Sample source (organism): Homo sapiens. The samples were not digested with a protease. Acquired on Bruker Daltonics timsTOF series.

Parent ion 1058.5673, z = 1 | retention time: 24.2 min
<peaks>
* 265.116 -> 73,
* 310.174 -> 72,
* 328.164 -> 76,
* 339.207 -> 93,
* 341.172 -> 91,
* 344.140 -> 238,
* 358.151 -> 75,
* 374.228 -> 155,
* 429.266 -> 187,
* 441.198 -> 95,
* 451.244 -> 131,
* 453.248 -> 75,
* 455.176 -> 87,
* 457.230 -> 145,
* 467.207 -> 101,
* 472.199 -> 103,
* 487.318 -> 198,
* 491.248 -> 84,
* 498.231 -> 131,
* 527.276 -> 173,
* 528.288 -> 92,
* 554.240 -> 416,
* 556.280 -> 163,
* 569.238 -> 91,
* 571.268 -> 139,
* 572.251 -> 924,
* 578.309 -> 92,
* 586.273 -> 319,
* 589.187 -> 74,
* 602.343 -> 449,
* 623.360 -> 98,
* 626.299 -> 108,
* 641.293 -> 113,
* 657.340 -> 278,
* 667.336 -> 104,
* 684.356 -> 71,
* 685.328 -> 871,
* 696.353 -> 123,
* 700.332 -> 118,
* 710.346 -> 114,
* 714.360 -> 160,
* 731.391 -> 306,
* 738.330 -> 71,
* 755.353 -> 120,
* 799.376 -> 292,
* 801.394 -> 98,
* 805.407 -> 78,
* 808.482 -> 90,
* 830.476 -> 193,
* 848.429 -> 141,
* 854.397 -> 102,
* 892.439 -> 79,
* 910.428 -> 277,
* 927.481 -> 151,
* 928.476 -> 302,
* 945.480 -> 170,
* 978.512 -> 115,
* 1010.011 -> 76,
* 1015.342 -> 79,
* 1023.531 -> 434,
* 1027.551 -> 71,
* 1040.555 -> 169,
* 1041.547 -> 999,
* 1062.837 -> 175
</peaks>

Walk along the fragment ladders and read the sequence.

With m/z 1058.5673 and charge 1+, the precursor has a neutral mass of 1057.560 Da.

y ladder as read from the C-terminus, with water plus a proton (19.018) as the base:
y(n) 374.228: +355.210 = an unread stretch
y(n) 487.318: +113.090 = L/I
y(n) 602.343: +115.025 = D
y(n) 731.391: +129.048 = E
y(n) 830.476: +99.085 = V
MH+ exceeds the last y ion by 228.09, corresponding to a gap that could be D + L/I, or E + V, or M + P, or N + N

b ladder, starting at 1.007 for a proton, read from the N-terminus:
b(n) 457.230: +456.223 = an unread stretch
b(n) 572.251: +115.021 = D
b(n) 685.328: +113.077 = L/I
b(n) 799.376: +114.048 = N
b(n) 927.481: +128.105 = K
Taking water and the last b ion from MH+ leaves 113.08 = L/I

Reading, N- to C-terminus: (228.09 Da)VEDLNKL (unresolved stretches are given as masses). L is written for L/I.

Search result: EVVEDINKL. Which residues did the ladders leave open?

228.09: EV, 228.111 by calculation
The whole peptide comes to 1057.566 Da, against 1057.560 measured.

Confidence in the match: 0.95
Interpreted peaks: internal VED (344.140), y3 (374.228), b4 (457.230), internal EDIN (472.199), y4 (487.318), b5-H2O (554.240), b5 (572.251), y5 (602.343), a6 (657.340), b6-H2O (667.336), b6 (685.328), y6-NH3 (714.360), y6 (731.391), b7 (799.376), y7 (830.476), b8-NH3 (910.428), b8 (927.481), precursor-H2O (1040.555), precursor-NH3 (1041.547)